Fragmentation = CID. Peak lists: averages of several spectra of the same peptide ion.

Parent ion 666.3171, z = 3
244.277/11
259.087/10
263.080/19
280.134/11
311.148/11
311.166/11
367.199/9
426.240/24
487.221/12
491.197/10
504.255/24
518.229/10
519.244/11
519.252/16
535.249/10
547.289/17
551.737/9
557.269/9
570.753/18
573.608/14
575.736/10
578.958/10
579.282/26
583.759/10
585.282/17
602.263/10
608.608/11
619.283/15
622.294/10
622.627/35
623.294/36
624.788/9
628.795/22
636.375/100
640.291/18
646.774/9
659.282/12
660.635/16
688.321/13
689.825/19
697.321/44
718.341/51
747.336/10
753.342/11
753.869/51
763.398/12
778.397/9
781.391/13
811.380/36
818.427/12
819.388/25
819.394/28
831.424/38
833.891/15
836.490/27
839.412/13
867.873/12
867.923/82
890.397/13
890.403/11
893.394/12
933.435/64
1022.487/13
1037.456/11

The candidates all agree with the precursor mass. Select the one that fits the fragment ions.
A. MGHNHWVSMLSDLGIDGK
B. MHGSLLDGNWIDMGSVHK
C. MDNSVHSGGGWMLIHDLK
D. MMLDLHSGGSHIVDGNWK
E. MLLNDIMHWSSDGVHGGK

Choice D (MMLDLHSGGSHIVDGNWK).

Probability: 99%
Identified fragments:
263.080 → b2
487.221 → y4-NH3
491.197 → b4
504.255 → y4
519.252 → y9-H2O^2
578.958 → y16^3
583.759 → b11^2
585.282 → y11^2
619.283 → y5
622.627 → y17^3
628.795 → y12^2
640.291 → b12^2
660.635 → p-NH3^3
688.321 → y13-H2O^2
689.825 → b13^2
697.321 → y13^2
718.341 → y6
747.336 → b14^2
753.869 → y14^2
811.380 → y15^2
831.424 → y7
867.923 → y16^2
933.435 → y17^2